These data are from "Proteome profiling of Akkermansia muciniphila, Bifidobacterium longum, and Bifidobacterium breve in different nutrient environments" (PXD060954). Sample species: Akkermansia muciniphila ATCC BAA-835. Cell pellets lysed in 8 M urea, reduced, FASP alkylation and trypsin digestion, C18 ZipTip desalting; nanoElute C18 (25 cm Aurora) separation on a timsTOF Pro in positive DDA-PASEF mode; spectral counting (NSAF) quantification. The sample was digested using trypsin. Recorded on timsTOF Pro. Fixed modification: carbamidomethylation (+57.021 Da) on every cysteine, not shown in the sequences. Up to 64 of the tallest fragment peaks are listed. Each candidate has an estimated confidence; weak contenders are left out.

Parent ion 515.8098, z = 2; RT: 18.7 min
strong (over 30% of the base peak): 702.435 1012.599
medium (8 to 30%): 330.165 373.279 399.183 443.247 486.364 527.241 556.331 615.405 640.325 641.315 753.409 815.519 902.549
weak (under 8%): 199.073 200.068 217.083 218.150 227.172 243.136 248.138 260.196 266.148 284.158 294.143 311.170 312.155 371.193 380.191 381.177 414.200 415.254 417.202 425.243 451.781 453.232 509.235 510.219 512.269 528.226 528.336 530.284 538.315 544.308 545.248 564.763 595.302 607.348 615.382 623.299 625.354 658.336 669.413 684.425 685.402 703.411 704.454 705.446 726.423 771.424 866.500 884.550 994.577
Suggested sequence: QSISELLIK (99%)
Mods: none; Molecular formula: C46H83N11O15; Calculated monoisotopic mass: 1029.6070 Da; Bond coverage: 7 of 8; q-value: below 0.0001; Source protein: Permease YjgP/YjgQ family protein (Amuc_0318, B2UMV4); Location: 128-136; Measured neutral mass: 1029.605 Da; Order taken from the database: I8-K9
Annotated peaks: 702.435: y6, 640.325: b6-H2O, 753.409: b7-H2O, 615.405: y5, 486.364: y4, 815.519: y7, 330.165: internal-ISE, 443.247: internal-ISEL, 902.549: y8, 527.241: b5-H2O, 641.315: b6-NH3, 373.279: y3, 399.183: b4-NH3, 684.425: y6-H2O, 260.196: y2, 528.226: b5-NH3, 866.500: b8-H2O, 658.336: b6, 311.170: b3-H2O, 312.155: b3-NH3, 545.248: b5, 227.172: internal-LL, 884.550: y8-H2O, 771.424: b7, 199.073: b2-NH3, 685.402: y6-NH3, 451.781: y8++